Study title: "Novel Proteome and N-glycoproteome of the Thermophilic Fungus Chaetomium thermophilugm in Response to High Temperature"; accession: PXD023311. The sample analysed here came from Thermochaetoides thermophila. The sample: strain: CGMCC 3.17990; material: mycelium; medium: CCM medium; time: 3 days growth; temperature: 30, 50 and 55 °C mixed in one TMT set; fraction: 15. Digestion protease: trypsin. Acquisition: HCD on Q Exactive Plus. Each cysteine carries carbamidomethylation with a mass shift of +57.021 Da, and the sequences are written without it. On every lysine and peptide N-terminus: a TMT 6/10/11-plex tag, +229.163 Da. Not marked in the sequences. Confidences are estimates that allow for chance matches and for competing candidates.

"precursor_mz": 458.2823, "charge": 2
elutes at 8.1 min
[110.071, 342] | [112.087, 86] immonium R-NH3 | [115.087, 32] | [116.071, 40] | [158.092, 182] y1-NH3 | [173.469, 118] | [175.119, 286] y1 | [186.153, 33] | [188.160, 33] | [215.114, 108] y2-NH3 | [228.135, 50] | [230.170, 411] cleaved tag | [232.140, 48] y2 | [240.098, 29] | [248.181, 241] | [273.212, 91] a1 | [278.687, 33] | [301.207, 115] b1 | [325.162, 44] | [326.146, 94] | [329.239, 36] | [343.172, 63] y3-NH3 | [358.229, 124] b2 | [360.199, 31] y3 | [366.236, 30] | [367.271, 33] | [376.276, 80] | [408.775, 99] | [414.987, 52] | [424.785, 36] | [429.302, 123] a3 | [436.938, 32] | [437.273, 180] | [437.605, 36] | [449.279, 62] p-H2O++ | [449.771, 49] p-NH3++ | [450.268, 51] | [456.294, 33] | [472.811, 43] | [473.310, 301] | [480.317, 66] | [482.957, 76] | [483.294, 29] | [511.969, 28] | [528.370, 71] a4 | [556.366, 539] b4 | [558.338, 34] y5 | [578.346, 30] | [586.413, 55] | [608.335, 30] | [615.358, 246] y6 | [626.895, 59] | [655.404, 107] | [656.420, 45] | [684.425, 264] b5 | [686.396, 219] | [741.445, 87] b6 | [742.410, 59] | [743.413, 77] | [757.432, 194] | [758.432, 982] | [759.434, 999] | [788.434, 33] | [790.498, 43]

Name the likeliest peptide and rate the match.
AGVVQGR
How sure: almost certain
Other candidates: none

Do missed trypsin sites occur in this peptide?
There are none.